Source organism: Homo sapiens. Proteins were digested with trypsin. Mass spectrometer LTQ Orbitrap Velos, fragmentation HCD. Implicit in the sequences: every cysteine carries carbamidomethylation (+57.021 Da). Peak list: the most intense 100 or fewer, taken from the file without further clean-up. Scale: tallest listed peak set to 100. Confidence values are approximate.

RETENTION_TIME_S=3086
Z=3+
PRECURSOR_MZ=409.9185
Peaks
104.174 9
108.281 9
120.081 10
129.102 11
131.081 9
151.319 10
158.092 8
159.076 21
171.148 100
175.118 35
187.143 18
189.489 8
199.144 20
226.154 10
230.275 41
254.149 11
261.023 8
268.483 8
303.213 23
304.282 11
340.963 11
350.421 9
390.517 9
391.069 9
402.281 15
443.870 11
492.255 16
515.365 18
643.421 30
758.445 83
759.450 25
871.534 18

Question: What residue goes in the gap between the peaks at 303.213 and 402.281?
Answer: Spacing 99.068 -> valine (V), residue mass 99.068.

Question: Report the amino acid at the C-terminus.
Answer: R (arginine).

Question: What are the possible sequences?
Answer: VVGTIDQLVKR, probability 99%

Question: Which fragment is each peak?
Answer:
ion	m/z
y1	175.118
y2	303.213
y3	402.281
y4	515.365
y5	643.421
y6	758.445
y7	871.534
b2	199.144
y1-17	158.092
a2	171.148
int(GT-28)	131.081
int(GT)	159.076
y6 13C	759.450

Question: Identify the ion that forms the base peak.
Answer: That peak, m/z 171.148, is a2: the first 2 residues (VV), charge 1+, minus CO.